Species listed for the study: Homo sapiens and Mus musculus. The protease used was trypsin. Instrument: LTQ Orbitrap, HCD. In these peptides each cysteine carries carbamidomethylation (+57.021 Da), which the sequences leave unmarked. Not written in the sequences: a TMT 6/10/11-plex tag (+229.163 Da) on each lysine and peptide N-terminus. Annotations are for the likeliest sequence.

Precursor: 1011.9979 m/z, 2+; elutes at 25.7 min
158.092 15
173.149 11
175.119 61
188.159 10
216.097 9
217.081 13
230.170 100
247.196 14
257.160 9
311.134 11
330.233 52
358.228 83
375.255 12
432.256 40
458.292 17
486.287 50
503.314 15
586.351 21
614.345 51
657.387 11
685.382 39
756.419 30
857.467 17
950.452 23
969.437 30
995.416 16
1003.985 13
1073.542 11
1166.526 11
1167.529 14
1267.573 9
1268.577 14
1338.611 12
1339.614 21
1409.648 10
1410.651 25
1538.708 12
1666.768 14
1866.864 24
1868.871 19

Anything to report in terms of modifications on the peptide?
No, nothing to report.

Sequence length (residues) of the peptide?
Its length is 17 residues.

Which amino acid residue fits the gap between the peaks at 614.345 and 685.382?
Delta = 71.037; match: alanine (A) (residue mass 71.037).

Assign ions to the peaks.
175.119 → y1+ +R
432.256 → y4+ +ASV
950.452 → y9+
1166.526 → y11+ +SE
1267.573 → y12+ +T
1338.611 → y13+ +A
1409.648 → y14+ +A
358.228 → b1+ +Q
486.287 → b2+ +Q
614.345 → b3+ +Q
685.382 → b4+ +A
756.419 → b5+ +A
857.467 → b6+ +T
1073.542 → b8+ +SE
158.092 → y1-NH3+
257.160 → y2-NH3+
330.233 → a1+
458.292 → a2+
586.351 → a3+
657.387 → a4+
216.097 → int. SQ
217.081 → int. SE
230.170 → cleaved tag
1167.529 → y11+ M+1
1268.577 → y12+ M+1

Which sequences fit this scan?
QQQAATSESSQSEASVR
Conf.: confident

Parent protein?
E3 ubiquitin-protein ligase HUWE1 (HUWE1, Q7Z6Z7, Homo sapiens), residues 3788 to 3804.